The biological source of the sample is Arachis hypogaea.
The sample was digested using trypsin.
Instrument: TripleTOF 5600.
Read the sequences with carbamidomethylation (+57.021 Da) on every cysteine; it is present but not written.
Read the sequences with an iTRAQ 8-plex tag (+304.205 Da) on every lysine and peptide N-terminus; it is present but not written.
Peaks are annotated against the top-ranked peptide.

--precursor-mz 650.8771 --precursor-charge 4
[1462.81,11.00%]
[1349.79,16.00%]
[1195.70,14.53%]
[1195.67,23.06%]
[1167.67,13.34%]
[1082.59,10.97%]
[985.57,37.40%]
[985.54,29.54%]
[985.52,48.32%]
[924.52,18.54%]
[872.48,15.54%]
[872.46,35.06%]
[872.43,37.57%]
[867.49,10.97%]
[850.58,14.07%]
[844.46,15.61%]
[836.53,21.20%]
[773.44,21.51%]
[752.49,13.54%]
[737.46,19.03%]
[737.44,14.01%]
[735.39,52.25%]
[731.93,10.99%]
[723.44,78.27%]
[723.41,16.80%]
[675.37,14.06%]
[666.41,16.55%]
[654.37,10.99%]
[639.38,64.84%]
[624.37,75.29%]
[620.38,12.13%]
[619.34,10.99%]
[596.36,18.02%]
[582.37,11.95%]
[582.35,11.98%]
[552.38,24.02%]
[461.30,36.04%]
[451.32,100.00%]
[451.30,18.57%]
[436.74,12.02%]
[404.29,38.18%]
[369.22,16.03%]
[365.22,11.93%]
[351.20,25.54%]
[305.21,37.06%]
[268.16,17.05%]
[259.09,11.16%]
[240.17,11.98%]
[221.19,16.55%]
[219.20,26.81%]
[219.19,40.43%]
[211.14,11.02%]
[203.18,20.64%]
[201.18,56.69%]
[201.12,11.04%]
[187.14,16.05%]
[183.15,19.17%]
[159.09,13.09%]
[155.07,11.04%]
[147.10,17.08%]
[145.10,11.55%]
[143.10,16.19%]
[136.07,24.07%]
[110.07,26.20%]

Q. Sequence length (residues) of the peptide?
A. It has 19 residues.

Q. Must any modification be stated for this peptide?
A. None.

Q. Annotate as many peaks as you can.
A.
451.32  y1 +K
582.35  y2 +M
639.38  y3 +G
867.49  y5 +DI
924.52  y6 +G
735.39  b4
872.43  b5 +H
985.52  b6 +L
1082.59  b7 +P
1195.67  b8 +L
675.37  b10++ +PG
1462.81  b11 +I
773.44  b12-H2O++
1167.67  a8
369.22  int PGIT
305.21  whole tag

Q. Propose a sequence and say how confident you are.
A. SLDDHLPLPGITIGDIGMK (0.99)

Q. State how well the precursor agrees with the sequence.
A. Error +11.1 ppm vs. calculated m/z 650.8699.